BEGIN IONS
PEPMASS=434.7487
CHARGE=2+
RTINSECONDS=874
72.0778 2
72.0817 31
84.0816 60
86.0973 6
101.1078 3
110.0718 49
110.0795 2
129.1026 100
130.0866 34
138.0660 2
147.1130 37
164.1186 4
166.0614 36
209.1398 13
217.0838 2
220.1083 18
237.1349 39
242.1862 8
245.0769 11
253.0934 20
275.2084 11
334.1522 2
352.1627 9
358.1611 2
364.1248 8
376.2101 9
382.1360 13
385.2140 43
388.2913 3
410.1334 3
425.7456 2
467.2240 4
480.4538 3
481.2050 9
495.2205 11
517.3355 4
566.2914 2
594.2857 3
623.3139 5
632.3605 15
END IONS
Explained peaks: y1 +K at 147.1130; y2 +K at 275.2084; y3 +L at 388.2913; y4 +E at 517.3355; y5 +D at 632.3605; y6++ +H at 385.2140; b2 +VH at 237.1349; b3 +D at 352.1627; b4 +E at 481.2050; b5 +L at 594.2857; y1-H2O at 129.1026; y1-NH3 at 130.0866; y6-H2O++ at 376.2101; b3-H2O at 334.1522; a2 at 209.1398; a5 at 566.2914; parent-H2O++ at 425.7456; int(DE-CO) at 217.0838; int(LK) at 242.1862; int(DE) at 245.0769; int(HD) at 253.0934; int(DEL) at 358.1611; int(HDE-H2O) at 364.1248; int(HDE) at 382.1360; int(HDEL) at 495.2205; immonium V at 72.0817; immonium K-NH3 at 84.0816; immonium L/I at 86.0973; immonium K at 101.1078; immonium H at 110.0718
First choice: VHDELKK - almost certain
Theoretical neutral mass: 867.4814 Da | Error: +1.6 ppm | Matched intensity: 88% | Bonds covered: 6 of 6 | Protein: ATP-dependent Clp protease ATP-binding subunit ClpC1 (clpC1, A0R574) | Protein positions: 697-703 | Species: Mycolicibacterium smegmatis | Precursor neutral mass: 867.483 Da

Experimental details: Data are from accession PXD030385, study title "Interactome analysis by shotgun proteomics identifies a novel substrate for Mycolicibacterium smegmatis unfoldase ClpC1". Origin (species): Mycolicibacterium smegmatis MC2 155. Recorded for this sample: strain: MC2155; treatment: anti-FLAG co-immunoprecipitation. Proteins were cut into peptides with trypsin. Instrument used: Q Exactive.